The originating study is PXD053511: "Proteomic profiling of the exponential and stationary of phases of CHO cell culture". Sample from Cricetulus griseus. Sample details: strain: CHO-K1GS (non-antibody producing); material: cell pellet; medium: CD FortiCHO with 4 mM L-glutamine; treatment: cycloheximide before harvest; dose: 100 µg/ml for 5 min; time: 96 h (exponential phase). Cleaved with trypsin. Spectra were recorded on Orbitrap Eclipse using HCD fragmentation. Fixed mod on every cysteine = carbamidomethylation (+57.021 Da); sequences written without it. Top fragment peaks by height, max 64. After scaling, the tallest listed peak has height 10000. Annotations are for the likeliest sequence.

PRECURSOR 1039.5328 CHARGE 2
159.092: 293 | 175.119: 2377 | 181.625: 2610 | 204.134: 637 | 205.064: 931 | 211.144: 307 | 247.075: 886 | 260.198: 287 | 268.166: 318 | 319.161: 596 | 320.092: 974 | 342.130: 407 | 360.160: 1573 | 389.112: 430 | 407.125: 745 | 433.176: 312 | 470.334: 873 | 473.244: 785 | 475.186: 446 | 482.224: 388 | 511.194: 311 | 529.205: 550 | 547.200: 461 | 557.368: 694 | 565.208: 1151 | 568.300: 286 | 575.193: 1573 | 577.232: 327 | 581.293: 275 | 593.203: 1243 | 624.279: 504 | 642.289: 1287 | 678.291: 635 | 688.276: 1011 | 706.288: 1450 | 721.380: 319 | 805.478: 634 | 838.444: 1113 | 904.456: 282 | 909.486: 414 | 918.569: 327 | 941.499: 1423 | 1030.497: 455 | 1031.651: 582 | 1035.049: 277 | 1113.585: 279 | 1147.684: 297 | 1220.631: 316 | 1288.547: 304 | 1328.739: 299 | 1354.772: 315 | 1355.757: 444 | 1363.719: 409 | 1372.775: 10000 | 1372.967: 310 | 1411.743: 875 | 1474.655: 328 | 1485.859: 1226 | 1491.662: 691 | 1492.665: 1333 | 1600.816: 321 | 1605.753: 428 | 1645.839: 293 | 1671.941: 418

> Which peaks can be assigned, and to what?
y2 260.198 | y4 470.334 | y5 557.368 | y7 805.478 | y8 918.569 | y9 1031.651 | y12 1372.775 | y13 1485.859 | y14 1671.941 | b2 205.064 | b3 320.092 | b4 407.125 | b5 593.203 | b6 706.288 | y12-H2O 1354.772 | y12-NH3 1355.757 | b4-H2O 389.112 | b5-CH4SO 529.205 | b5-H2O 575.193 | b6-CH4SO 642.289 | b6-H2O 688.276 | a5 565.208 | a6 678.291 | int. IP 211.144 | int. PED 342.130 | int. PEDLL 568.300 | Imm-W 159.092

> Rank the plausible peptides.
1) M(ox)GDSWIPEDLLTFSPILK | 99%

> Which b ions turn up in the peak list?
b2, b3, b4, b5 and b6.

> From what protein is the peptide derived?
Cytochrome c oxidase assembly protein 15 (LOC100751499, G3IBW2), residues 299 to 316; the same sequence is also encoded elsewhere (other genes: 1).